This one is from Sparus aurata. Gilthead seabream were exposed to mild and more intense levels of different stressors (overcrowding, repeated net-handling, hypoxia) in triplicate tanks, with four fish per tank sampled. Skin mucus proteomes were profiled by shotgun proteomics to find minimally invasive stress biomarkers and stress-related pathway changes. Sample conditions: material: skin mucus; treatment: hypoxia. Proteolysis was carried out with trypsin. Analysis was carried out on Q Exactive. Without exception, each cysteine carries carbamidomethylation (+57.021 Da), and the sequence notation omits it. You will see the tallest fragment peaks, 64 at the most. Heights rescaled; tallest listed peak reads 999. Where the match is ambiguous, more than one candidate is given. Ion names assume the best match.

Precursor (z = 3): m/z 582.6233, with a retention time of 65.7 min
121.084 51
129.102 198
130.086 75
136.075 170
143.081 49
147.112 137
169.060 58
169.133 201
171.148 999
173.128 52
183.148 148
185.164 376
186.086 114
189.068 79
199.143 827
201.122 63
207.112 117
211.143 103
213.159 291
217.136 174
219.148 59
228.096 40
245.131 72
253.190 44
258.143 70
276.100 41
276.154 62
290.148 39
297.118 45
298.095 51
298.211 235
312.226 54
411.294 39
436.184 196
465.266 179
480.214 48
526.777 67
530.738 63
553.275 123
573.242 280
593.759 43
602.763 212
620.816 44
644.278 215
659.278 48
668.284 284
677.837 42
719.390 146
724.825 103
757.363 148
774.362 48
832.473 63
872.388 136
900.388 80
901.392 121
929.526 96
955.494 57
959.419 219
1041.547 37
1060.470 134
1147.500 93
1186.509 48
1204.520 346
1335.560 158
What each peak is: 129.102 (y1-H2O), 130.086 (y1-NH3), 147.112 (y1), 171.148 (a2), 185.164 (VL-CO internal), 189.068 (MG internal), 199.143 (b2), 213.159 (VL internal), 217.136 (LM-CO internal), 245.131 (LM internal), 258.143 (y2-H2O), 276.100 (MGS internal), 276.154 (y2), 298.095 (HC internal), 298.211 (b3), 312.226 (VVL internal), 411.294 (b4), 436.184 (y3), 480.214 (y8²⁺), 530.738 (y9²⁺), 573.242 (y4), 593.759 (y11-H2O²⁺), 602.763 (y11²⁺), 644.278 (y5), 659.278 (y12-H2O²⁺), 668.284 (y12²⁺), 724.825 (y13²⁺), 757.363 (y6), 774.362 (y14²⁺), 872.388 (y7), 959.419 (y8), 1060.470 (y9), 1147.500 (y10), 1186.509 (y11-H2O), 1204.520 (y11), 1335.560 (y12)
Interpretation: VVVLMGSTSDLAHCEK
Confidence: near certain, 99%
Other contenders: n/a
Theoretical neutral mass: 1744.8488 Da; Intensity explained: 73%; Bonds covered: 14 of 15; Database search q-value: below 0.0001; Taxon: Sparus aurata; Neutral mass: 1744.848 Da